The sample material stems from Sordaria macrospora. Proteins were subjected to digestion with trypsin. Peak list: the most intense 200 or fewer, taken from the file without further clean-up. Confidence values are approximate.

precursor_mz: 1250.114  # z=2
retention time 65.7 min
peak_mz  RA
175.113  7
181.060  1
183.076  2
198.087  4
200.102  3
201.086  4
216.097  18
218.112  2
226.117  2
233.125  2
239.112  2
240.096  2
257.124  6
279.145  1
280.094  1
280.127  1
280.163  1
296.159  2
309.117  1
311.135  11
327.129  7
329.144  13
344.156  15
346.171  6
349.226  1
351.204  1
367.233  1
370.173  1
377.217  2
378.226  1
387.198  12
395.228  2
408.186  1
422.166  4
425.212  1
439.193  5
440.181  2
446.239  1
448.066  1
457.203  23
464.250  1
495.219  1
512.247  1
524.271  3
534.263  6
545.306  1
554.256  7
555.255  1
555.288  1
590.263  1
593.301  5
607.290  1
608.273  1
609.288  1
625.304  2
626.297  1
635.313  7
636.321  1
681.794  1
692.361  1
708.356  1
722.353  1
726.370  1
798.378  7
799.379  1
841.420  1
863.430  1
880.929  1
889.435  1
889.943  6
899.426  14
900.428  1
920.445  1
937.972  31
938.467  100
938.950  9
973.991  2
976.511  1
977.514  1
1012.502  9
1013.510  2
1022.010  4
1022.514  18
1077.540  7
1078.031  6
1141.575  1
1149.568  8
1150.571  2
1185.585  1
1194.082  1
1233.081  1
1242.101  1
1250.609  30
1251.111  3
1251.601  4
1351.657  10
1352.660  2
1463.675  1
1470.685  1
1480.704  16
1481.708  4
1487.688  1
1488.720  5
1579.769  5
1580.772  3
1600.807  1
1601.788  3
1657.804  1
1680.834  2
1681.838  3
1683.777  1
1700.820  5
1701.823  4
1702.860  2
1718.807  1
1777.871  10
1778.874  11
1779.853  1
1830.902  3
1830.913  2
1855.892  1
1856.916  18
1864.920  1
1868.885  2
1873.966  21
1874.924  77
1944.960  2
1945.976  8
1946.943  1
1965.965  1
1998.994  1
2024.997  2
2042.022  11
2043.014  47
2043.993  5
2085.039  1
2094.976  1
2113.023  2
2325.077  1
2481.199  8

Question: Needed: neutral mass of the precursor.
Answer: 2498.213 Da, i.e. (m/z − 1.00728) × 2.

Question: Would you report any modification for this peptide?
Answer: Yes, namely acetylation on the N-terminus.

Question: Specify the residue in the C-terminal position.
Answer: Arginine (R)

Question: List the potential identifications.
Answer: [Acetyl]-ASQQPAPPTVETTHLTYTFPDR
Confidence: 0.99
Competing matches: none close

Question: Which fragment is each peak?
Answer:
* 183.076 = b2-H2O
* 198.087 = internal SQ-H2O
* 201.086 = b2
* 216.097 = internal SQ
* 226.117 = internal QP
* 239.112 = internal TH
* 257.124 = internal QQ
* 296.159 = internal PPT
* 311.135 = b3-H2O
* 329.144 = b3
* 344.156 = internal SQQ
* 370.173 = y3-NH3
* 387.198 = y3
* 395.228 = internal PPTV
* 425.212 = internal QQPA
* 439.193 = b4-H2O
* 440.181 = b4-NH3
* 457.203 = b4
* 464.250 = internal PAPPT
* 524.271 = internal PPTVE
* 534.263 = y4
* 554.256 = b5
* 555.255 = b5 isotope
* 608.273 = b6-NH3
* 635.313 = y5
* 636.321 = y5 isotope
* 722.353 = b7
* 798.378 = y6
* 799.379 = y6 isotope
* 880.929 = y15-NH3 2+
* 889.435 = y15 2+
* 899.426 = y7
* 900.428 = y7 isotope
* 920.445 = b9
* 937.972 = y16 2+
* 1012.502 = y8
* 1013.510 = y8 isotope
* 1022.010 = y18 2+
* 1149.568 = y9
* 1150.571 = y9 isotope
* 1351.657 = y11
* 1352.660 = y11 isotope
* 1463.675 = y12-NH3
* 1470.685 = b14-NH3
* 1480.704 = y12
* 1481.708 = y12 isotope
* 1579.769 = y13
* 1580.772 = y13 isotope
* 1600.807 = b15
* 1680.834 = y14
* 1681.838 = y14 isotope
* 1777.871 = y15
* 1778.874 = y15 isotope
* 1856.916 = y16-H2O
* 1864.920 = b17
* 1874.924 = y16
* 1945.976 = y17
* 1965.965 = b18
* 2024.997 = y18-H2O
* 2043.014 = y18
* 2113.023 = b19
* 2325.077 = b21

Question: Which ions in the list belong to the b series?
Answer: b2, b3, b4, b5, b7, b9, b15, b17, b18, b19 and b21.

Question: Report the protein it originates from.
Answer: ABC transporter domain-containing protein (SMACR_04489, A0A8S8ZZH6), residues 2 to 23.